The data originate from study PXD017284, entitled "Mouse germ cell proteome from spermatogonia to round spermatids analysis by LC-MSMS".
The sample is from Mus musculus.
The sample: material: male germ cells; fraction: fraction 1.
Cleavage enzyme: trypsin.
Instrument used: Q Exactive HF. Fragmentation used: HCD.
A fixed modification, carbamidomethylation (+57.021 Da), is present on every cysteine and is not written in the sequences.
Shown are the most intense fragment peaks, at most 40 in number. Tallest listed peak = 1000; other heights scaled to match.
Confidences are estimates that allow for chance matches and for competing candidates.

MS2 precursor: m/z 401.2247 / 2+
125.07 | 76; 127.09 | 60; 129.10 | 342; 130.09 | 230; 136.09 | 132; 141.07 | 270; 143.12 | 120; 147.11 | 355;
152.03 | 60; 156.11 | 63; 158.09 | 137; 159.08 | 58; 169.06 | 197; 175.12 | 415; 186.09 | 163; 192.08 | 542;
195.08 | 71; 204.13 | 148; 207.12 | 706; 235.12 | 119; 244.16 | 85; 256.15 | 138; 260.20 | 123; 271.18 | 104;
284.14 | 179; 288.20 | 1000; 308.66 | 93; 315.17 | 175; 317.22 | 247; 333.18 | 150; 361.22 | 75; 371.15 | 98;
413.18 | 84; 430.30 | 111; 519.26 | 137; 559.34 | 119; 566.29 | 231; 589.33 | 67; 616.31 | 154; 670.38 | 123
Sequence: GGQELGLK
Posterior probability: 95%
PTMs: none
Calculated mass: 800.4392 Da
Intensity explained: 21%
Backbone bonds with an ion: 5 of 7
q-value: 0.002
Protein match: Leucine carboxyl methyltransferase 1 (Lcmt1, A2RTH5)
Species: Mus musculus
Neutral mass: 800.435 Da
Peak labels: y_1-H2O = 129.10; y_1-NH3 = 130.09; y_1 = 147.11; y_2 = 260.20; y_3 = 317.22; y_4 = 430.30; y_5 = 559.34; y_6-NH3 = 670.38